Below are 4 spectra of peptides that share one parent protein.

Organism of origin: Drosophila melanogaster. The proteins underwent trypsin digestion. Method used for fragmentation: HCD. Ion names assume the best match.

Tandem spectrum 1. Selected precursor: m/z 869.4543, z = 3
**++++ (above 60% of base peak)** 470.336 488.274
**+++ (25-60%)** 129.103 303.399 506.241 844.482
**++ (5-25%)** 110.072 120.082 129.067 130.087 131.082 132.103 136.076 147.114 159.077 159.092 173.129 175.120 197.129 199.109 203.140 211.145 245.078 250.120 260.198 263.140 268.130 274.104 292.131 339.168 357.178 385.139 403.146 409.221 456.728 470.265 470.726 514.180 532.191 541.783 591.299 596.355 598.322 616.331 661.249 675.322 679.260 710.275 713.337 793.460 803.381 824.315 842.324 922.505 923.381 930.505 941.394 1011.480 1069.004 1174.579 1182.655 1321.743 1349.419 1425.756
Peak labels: 470.336 is y4, 129.103 is y1-H2O, 506.241 is b10^2, 1069.004 is b20^2, 110.072 is imm(H), 120.082 is imm(F), 147.114 is y1, 260.198 is y2, 1425.756 is y12, 173.129 is a2, 793.460 is y7, 1182.655 is y10, 409.221 is b4, 922.505 is y8, 1011.480 is b10, 130.087 is y1-NH3, 470.726 is b9^2, 591.299 is b12^2, 803.381 is b8, 675.322 is b6, 159.092 is imm(W)
Possible sequences:
#1 TVAHHEAGHAVAGWFLEHADPLLK	99%

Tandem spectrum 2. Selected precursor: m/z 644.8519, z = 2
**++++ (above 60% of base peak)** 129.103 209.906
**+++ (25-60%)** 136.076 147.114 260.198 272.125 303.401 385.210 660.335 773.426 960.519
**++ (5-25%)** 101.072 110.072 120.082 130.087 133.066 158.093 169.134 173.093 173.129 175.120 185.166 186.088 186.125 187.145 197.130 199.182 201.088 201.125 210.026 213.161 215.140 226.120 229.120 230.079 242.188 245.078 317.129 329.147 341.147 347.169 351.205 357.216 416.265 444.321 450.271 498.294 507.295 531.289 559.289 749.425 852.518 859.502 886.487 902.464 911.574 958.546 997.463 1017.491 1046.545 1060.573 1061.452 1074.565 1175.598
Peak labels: 129.103 is y1-H2O, 960.519 is y9, 147.114 is y1, 215.140 is b2, 507.295 is y5, 197.130 is b2-H2O, 187.145 is a2, 1074.565 is y10, 120.082 is imm(F), 130.087 is y1-NH3, 351.205 is y3, 450.271 is y4, 749.425 is y7
Possible sequences:
#1 LTNPNEIGVGFK	99%
Apparently also in the isolation window: EAADELEALRGD, 2+, precursor 644.81. Ions: 201.088 is b2, 272.125 is b3, 347.169 is y3, 531.289 is y5, 660.335 is y6, 902.464 is y8, 1017.491 is y9

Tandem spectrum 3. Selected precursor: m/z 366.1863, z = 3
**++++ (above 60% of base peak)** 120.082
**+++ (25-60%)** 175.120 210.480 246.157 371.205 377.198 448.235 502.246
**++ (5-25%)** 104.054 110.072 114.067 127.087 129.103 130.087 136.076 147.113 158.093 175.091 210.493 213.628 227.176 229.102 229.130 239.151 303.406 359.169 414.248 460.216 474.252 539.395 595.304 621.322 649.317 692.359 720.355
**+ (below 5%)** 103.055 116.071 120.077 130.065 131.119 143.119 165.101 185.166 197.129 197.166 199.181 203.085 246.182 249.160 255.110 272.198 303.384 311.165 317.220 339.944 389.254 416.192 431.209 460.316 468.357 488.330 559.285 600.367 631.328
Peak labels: 120.082 is imm(F), 448.235 is y4, 377.198 is y3, 371.205 is b3, 175.120 is y1, 502.246 is b4, 246.157 is y2, 621.322 is a5, 474.252 is a4, 649.317 is b5, 104.054 is imm(M), 229.130 is y2-NH3, 692.359 is a6, 158.093 is y1-NH3, 239.151 is b2-NH3, 175.091 is internal AM-CO, 595.304 is y5, 720.355 is b6, 431.209 is y4-NH3, 203.085 is internal AM
Possible sequences:
#1 VRDMFAMAR	99%

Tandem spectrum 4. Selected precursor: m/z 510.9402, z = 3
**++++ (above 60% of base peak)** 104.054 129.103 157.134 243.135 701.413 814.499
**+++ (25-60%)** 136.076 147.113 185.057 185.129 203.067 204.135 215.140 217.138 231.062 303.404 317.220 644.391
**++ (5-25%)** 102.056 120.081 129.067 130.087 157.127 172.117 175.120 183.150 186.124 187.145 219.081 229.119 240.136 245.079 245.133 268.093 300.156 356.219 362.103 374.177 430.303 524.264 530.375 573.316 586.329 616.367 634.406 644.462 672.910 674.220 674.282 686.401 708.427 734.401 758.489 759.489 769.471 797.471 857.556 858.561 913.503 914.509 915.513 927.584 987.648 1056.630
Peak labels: 701.413 is y6, 129.103 is y1-H2O, 104.054 is imm(M), 814.499 is y7, 231.062 is b2, 147.113 is y1, 203.067 is a2, 644.391 is y5, 927.584 is y8, 1056.630 is y9, 120.081 is imm(F), 130.087 is y1-NH3, 374.177 is internal MIE, 356.219 is internal IEL, 797.471 is y7-NH3, 362.103 is b3, 102.056 is imm(E)
Possible sequences:
#1 DDMIELLGPRPFK	99%

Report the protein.
AFG3 like matrix AAA peptidase subunit 2, isoform A (Afg3l2, Q8T4G5).

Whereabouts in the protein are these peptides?
LTNPNEIGVGFK (317-328), VRDMFAMAR (409-417), TVAHHEAGHAVAGWFLEHADPLLK (588-611), DDMIELLGPRPFK (757-769).

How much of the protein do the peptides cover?
The peptides include 58 of the 826 residues of the protein (7%).